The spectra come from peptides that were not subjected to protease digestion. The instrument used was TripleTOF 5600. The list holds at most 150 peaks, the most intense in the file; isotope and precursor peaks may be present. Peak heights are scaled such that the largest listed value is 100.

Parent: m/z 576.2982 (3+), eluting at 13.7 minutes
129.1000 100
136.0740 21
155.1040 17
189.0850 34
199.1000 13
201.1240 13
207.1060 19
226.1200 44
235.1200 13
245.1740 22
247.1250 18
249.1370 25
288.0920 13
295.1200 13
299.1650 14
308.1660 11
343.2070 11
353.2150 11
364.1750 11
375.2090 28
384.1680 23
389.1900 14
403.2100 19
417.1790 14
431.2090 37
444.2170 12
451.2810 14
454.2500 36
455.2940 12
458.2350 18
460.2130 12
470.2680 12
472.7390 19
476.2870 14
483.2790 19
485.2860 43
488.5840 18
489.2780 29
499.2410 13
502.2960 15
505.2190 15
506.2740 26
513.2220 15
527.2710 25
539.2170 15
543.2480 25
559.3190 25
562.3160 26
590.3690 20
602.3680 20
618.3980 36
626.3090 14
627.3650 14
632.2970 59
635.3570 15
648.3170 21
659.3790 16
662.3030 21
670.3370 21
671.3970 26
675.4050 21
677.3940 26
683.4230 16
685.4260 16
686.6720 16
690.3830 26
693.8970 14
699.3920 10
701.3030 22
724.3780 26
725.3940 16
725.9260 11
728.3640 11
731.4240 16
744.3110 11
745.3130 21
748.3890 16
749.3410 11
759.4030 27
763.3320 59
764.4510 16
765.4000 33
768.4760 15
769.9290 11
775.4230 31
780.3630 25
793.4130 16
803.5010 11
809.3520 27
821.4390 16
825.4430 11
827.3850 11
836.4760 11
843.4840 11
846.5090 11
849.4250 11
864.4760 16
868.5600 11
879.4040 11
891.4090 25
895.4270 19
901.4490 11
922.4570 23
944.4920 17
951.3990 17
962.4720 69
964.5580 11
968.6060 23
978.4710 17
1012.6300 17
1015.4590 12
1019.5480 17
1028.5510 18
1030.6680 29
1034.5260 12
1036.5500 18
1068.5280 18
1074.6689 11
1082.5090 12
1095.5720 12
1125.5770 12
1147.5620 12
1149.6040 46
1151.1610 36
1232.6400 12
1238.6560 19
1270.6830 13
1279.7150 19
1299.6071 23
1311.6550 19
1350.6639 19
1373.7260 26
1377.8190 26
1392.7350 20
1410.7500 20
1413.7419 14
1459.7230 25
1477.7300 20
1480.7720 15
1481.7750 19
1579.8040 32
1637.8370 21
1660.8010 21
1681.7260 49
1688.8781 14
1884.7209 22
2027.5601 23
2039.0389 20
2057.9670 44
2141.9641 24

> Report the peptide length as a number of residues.
Length: 15 residues.

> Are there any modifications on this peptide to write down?
No, there is none to report.

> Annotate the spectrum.
immonium Y at 136.0740 | b2 at 189.0850 | y2 at 247.1250 | b3-H2O at 299.1650 | y3 at 375.2090 | KEDA internal at 444.2170 | INKV internal at 455.2940 | SKED internal at 460.2130 | b9-H2O²⁺ at 472.7390 | KAYI internal at 476.2870 | y4 at 489.2780 | b5-H2O at 543.2480 | y5 at 602.3680 | b6 at 632.2970 | b7-H2O at 745.3130 | y6-NH3 at 748.3890 | b7 at 763.3320 | y6 at 765.4000 | y13²⁺ at 769.9290 | y7 at 836.4760 | b8 at 891.4090 | b9 at 962.4720 | y8 at 964.5580 | y9 at 1095.5720 | y10-NH3 at 1149.6040 | b11 at 1238.6560 | y12-H2O at 1392.7350 | y12 at 1410.7500 | b13 at 1480.7720 | b13 M+1 at 1481.7750 | b14 at 1579.8040

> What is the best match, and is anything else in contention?
TSKEDAMKAYINKVE
Assignment confidence: 99%

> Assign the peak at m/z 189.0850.
The signal at m/z 189.0850 is annotated b2: the first 2 residues (TS), charge 1+.

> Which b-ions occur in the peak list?
b2, b6, b7, b8, b9, b11, b13 and b14.

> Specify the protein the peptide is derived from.
Acyl-CoA-binding protein (DBI, P07108), residues 65 to 79.